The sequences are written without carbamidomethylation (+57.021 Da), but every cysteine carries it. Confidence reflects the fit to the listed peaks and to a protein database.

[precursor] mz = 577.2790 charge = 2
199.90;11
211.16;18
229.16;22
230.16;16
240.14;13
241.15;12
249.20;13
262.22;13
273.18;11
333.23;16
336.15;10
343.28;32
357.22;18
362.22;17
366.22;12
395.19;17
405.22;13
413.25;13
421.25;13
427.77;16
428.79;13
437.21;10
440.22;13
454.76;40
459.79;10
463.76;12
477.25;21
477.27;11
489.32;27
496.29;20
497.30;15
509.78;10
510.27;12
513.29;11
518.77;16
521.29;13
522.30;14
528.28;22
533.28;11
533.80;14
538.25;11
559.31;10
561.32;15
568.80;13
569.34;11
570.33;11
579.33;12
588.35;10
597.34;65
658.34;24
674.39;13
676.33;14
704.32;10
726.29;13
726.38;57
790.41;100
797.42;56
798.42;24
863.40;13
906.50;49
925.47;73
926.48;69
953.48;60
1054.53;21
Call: VEQAETYWK
Estimated confidence: 99%
Monoisotopic mass: 1152.5451 Da; Mass error: -1.5 ppm; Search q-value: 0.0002
Matched peaks: y_2 at 333.23 | y_3 at 496.29 | y_4 at 597.34 | y_5 at 726.38 | y_6 at 797.42 | y_7 at 925.47 | y_8 at 1054.53 | b_2 at 229.16 | b_3 at 357.22 | b_6 at 658.34 | y_4-H2O at 579.33 | b_2-H2O at 211.16 | y_6 iso1 at 798.42

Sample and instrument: organism=Saccharomyces cerevisiae. Recorded for this sample: strain: BY4741; material: isolated vacuoles; genotype: wild type; time: stationary phase. Digested with trypsin. Fragments were measured at unit resolution, so match them within 0.5 m/z.